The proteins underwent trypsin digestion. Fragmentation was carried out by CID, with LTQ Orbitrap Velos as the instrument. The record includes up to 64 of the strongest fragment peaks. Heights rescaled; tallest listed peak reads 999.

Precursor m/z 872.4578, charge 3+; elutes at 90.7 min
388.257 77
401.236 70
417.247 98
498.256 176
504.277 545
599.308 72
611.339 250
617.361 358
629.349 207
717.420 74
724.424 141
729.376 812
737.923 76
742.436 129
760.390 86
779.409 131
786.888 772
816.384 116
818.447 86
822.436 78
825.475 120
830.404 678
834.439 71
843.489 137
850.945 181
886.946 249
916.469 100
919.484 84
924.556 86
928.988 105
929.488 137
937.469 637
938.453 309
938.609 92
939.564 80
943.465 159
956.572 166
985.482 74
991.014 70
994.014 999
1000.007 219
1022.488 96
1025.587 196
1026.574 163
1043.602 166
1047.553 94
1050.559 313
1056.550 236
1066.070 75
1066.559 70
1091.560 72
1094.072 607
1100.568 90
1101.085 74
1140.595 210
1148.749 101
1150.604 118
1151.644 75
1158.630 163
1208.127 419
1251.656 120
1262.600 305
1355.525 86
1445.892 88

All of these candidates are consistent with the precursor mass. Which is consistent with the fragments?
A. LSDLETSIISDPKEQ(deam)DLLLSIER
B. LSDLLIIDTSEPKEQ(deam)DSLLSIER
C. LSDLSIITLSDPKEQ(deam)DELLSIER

C

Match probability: 0.90
Fragment ions: y3 (417.247), y4 (504.277), y5 (617.361), y12^2 (729.376), y13^2 (786.888), y14^2 (830.404), y15^2 (886.946), y16^2 (937.469), y17^2 (994.014), y18^2 (1050.559), y19^2 (1094.072), y20^2 (1150.604), y21^2 (1208.127), y22^2 (1251.656), b6 (629.349), b7 (742.436), b8 (843.489), b9 (956.572), b10 (1043.602), b11 (1158.630), b17^2 (943.465), b18^2 (1000.007), b19^2 (1056.550), b5-H2O (498.256), b6-H2O (611.339), b7-H2O (724.424), b8-H2O (825.475), b10-H2O (1025.587), b11-H2O (1140.595), b18-H2O^2 (991.014), b19-H2O^2 (1047.553), b20-NH3^2 (1091.560)